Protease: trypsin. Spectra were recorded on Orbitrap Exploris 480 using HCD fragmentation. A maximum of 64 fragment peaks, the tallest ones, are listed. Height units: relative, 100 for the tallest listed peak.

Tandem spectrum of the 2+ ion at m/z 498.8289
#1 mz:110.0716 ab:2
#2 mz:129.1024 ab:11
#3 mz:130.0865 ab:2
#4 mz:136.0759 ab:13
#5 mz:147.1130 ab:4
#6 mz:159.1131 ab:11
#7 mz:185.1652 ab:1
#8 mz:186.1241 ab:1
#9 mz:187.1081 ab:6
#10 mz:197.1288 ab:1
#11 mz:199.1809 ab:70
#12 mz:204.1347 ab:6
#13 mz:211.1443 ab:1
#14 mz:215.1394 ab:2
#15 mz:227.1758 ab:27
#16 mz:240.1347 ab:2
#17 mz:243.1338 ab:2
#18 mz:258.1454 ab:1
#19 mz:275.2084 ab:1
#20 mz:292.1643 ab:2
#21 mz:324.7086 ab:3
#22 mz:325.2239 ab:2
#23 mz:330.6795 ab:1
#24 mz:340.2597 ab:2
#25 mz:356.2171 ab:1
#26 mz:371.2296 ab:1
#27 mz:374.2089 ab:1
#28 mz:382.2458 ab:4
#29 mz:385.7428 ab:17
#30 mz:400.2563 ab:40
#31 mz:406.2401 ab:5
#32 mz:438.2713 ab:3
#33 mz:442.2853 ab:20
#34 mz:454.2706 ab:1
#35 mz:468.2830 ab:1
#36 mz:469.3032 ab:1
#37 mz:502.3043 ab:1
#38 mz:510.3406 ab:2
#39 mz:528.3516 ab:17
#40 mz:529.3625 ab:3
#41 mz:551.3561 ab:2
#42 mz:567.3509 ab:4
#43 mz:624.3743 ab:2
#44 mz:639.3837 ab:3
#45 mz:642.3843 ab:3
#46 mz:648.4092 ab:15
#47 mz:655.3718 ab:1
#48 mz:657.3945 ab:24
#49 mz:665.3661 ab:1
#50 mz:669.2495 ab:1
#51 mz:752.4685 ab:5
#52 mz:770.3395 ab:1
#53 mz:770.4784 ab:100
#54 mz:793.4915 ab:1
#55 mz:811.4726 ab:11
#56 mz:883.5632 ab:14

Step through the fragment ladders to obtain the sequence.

Precursor m/z 498.8289 at 2+ works out to 995.643 Da neutral mass.

Reading the y ions from the C-terminus, with water plus a proton (19.018) as the start:
y1 147.1130: +128.0952 = K
y2 204.1347: +57.0217 = G
y4 400.2563: +196.1216 = a gap consistent with P + V
y5 528.3516: +128.0953 = K
y6 657.3945: +129.0429 = E
y7 770.4784: +113.0839 = L/I
y8 883.5632: +113.0848 = L/I
MH+ minus the last y ion: 113.09 = L/I

b-ion ladder, read starting at the N-terminus, from a single proton (1.007):
b2 227.1758: +226.1685 = a mass that would fit L/I + L/I
b3 340.2597: +113.0839 = L/I
b4 469.3032: +129.0435 = E

Sequence with mass gaps: LLLEK[196.1216]GK. Read L as L or I.

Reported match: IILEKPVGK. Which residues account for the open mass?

196.1216 Da is PV, whose residues add up to 196.121.
Total: 995.638 Da calculated, 995.643 Da from the precursor.

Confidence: 0.99
Interpreted peaks:
* 129.1024 = y1-H2O
* 130.0865 = y1-NH3
* 147.1130 = y1
* 186.1241 = y2-H2O
* 187.1081 = y2-NH3
* 197.1288 = int. PV
* 199.1809 = a2
* 204.1347 = y2
* 215.1394 = int. LE-CO
* 227.1758 = b2
* 240.1347 = int. EK-H2O
* 243.1338 = int. LE
* 258.1454 = int. EK
* 325.2239 = int. KPV
* 340.2597 = b3
* 356.2171 = int. ILE
* 371.2296 = int. LEK
* 382.2458 = y4-H2O
* 385.7428 = y7^2
* 400.2563 = y4
* 442.2853 = y8^2
* 454.2706 = int. EKPV
* 468.2830 = int. LEKP
* 469.3032 = b4
* 528.3516 = y5
* 639.3837 = y6-H2O
* 657.3945 = y6
* 752.4685 = y7-H2O
* 770.4784 = y7
* 883.5632 = y8
Probably mixed in: SVYPIYKK, 2+, precursor 499.29. Ions: y2 275.2084, y3 438.2713, y4 551.3561, y5 648.4092, y6 811.4726